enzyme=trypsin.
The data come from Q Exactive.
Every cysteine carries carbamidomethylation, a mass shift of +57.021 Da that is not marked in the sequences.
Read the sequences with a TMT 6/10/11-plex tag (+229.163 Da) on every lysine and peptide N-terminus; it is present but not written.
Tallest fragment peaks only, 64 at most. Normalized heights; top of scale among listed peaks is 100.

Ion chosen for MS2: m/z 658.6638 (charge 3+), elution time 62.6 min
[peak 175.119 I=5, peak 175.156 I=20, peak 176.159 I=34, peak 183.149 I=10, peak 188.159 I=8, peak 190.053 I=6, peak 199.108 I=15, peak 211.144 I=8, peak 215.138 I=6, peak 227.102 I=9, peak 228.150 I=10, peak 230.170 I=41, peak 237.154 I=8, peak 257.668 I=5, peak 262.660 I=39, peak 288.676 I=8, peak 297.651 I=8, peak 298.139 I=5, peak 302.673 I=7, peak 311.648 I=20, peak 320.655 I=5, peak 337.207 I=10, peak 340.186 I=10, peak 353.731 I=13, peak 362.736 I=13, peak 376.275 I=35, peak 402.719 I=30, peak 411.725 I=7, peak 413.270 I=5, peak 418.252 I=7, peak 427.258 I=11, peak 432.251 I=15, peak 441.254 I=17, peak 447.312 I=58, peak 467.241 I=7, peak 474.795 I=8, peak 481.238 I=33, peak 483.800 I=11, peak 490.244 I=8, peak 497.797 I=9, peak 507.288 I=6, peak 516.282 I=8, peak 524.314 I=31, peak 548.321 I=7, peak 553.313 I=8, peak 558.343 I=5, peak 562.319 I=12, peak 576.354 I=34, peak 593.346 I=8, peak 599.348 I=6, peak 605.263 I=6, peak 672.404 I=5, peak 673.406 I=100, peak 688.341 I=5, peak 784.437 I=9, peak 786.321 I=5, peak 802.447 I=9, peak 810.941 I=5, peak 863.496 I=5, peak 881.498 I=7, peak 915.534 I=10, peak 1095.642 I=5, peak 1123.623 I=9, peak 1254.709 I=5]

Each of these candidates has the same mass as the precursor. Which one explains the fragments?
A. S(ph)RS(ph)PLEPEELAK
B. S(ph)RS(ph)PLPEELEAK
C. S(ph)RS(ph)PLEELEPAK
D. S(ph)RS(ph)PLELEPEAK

D, S(ph)RS(ph)PLELEPEAK. Matched fragment ions of the b and y series: 4 for A, 5 for B, 6 for C and 8 for D.

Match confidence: 99%
Peak annotations: 228.150 is b2-H3PO4++, 230.170 is tag ion, 298.139 is int. PEA, 311.648 is b3-H3PO4++, 337.207 is y4++, 340.186 is int. PLE, 376.275 is y1, 447.312 is y2, 481.238 is b6-H3PO4++, 558.343 is y3-H2O, 576.354 is y3, 673.406 is y4, 784.437 is y5-H2O, 802.447 is y5, 915.534 is y6, 1254.709 is y9